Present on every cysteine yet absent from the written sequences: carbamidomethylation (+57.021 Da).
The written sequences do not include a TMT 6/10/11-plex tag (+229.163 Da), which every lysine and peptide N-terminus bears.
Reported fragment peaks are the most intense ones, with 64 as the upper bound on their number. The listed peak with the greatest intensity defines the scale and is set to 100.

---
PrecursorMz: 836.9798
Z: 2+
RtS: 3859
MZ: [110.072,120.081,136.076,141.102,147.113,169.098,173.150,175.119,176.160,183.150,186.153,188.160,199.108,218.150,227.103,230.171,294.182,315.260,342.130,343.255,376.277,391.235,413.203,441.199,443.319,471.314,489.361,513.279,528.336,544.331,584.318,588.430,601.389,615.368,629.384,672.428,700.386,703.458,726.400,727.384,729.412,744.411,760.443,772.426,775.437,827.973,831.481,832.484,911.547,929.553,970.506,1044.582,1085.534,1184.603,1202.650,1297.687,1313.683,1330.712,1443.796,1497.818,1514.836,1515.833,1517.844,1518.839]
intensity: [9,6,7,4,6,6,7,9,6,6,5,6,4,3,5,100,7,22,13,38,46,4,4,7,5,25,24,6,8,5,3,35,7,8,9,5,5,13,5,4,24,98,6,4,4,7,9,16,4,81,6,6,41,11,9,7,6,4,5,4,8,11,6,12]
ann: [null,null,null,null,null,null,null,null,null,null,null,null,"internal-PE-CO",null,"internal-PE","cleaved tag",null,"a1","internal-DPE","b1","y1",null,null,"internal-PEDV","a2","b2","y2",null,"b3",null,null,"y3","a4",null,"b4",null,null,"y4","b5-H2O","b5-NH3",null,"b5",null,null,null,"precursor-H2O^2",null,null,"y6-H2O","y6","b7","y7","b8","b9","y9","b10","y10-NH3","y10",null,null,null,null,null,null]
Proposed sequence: LQGTDPEDVIK
Probability: 99%
Formula: C68[13C]8H127N15[15N]2O24
Calculated monoisotopic mass: 1671.9449 Da
Intensity explained: 73%
Cleavages seen: 9 of 10
Observed mass: 1671.945 Da
Order taken from the database: P6-E7

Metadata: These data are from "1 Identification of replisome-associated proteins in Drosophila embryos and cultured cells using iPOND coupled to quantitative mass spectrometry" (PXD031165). Source organism: Drosophila melanogaster. Sample conditions: extract: iPOND streptavidin pull-down of EdU-labelled nascent chromatin; multiplexed conditions: EdU pulse and thymidine chase replicates. Peptides were generated by digestion with trypsin. Precursors were fragmented using HCD.